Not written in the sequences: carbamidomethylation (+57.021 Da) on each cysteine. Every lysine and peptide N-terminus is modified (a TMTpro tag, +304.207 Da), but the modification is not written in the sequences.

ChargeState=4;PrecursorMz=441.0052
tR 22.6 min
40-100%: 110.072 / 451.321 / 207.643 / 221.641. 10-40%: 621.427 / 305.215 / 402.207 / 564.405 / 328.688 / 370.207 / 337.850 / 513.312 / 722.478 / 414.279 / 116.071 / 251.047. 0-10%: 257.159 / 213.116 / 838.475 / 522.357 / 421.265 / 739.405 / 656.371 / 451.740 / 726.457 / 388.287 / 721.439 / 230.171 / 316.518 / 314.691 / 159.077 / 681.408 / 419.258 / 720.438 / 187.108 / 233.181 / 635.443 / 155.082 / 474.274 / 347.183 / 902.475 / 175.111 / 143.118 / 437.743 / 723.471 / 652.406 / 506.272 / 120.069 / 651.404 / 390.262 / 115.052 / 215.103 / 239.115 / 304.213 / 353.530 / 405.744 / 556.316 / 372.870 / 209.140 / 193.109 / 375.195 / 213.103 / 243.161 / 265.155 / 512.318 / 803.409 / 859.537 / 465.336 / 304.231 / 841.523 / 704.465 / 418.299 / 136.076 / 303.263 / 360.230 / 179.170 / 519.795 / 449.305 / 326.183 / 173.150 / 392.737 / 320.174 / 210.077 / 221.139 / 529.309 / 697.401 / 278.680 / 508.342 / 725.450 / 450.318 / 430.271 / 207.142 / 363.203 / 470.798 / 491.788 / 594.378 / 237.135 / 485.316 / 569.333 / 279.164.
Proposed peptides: {"HAE[Methyl]M[Oxidation]VHTGLK": "highly likely"}
Mods: methylation on E3 and oxidation on M4; Calculated mass: 1759.9900 Da; Error: +0.9 ppm; Protein: Adenylyl cyclase-associated protein 1 (CAP1, Q01518); Location: 72-81; Order not fixed by the main ion series: none
Ions assigned: Imm-H 110.072 | int(TG) 159.077 | int(AE[Methyl]-CO) 187.108 | int(VH-CO) 209.140 | int(AE[Methyl]) 215.103 | b1(2+) 221.641 | int(VH) 237.135 | int(HT) 239.115 | b2(2+) 257.159 | cleaved tag 305.215 | b3(2+) 328.688 | b6(3+) 347.183 | b4(2+) 402.207 | a1 414.279 | y5-H2O(2+) 421.265 | y5(2+) 430.271 | y1 451.321 | b5(2+) 451.740 | y6-H2O(2+) 470.798 | a2 485.316 | b2 513.312 | y2 564.405 | y3 621.427 | b3 656.371 | y4-H2O 704.465 | y4 722.478 | b4-CH4SO 739.405 | b4 803.409 | b5-CH4SO 838.475 | y5-H2O 841.523 | y5 859.537 | b5 902.475

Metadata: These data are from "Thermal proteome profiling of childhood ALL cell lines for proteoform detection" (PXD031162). Source organism: Homo sapiens. Experimental condition: material: cells; health: childhood B cell precursor acute lymphoblastic leukemia; extract: soluble protein after heat treatment; fraction: 57. The digesting enzyme was trypsin. MS instrument: Q Exactive HF | fragmentation: HCD.